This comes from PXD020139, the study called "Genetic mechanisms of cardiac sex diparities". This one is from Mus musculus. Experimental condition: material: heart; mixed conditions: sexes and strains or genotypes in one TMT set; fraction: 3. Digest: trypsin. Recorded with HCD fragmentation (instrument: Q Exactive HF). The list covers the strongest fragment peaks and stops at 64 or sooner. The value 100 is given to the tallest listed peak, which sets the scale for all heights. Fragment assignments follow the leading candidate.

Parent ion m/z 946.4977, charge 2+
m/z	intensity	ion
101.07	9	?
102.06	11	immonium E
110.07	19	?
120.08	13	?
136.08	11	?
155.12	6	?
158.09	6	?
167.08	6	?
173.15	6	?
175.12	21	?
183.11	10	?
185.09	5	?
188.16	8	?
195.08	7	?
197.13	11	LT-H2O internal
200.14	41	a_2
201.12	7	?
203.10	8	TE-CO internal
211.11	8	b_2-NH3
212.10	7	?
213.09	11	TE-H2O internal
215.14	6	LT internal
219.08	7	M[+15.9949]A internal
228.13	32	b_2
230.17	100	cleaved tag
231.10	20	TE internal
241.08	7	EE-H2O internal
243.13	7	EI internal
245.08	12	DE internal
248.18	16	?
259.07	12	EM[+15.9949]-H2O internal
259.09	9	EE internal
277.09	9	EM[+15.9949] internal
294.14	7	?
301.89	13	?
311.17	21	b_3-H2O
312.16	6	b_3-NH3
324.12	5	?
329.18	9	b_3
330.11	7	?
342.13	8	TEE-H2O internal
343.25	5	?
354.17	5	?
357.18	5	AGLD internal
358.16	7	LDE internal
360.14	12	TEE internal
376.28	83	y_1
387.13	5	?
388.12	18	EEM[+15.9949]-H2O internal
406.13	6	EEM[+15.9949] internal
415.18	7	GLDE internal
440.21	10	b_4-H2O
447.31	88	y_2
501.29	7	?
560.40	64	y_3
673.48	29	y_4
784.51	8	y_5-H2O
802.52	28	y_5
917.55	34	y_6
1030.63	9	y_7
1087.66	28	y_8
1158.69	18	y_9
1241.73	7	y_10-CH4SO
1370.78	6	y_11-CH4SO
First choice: NLTEEM[+15.9949]AGLDEIIAK[+229.1629]
Posterior probability: 99%
Not ruled out: none
Chemical formula: C78[13C]4H139N18[15N]O29S; Precursor mass error: -0.2 ppm; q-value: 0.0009; Measured neutral mass: 1890.981 Da; Residues the ladder does not order: N1-L2, E4-M6